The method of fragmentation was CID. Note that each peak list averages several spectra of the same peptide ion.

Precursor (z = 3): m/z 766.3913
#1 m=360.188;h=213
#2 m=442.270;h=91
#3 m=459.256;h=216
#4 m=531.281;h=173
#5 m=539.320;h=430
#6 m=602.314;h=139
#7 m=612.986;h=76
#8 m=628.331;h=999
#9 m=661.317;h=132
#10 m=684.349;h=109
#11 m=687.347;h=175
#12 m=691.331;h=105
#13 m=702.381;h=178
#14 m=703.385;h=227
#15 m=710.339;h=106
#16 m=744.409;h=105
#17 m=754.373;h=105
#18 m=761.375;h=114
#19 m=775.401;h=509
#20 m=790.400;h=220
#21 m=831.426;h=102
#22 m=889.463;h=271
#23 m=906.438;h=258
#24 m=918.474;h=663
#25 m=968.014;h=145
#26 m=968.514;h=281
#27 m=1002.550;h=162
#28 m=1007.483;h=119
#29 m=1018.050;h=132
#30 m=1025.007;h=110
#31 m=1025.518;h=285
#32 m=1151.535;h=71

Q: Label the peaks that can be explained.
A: 531.28 is y5 | 628.33 is y6 | 775.40 is y7 | 906.44 is y8 | 1007.48 is y9 | 1151.54 is y11 | 754.37 is y15^2+ | 691.33 is b6 | 790.40 is b7 | 889.46 is b8 | 1002.55 is b9 | 602.31 is b12^2+ | 687.35 is b14-18^2+

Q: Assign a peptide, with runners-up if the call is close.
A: KDLYGNVVLSGGSTMFPGIADR
Conf.: 99%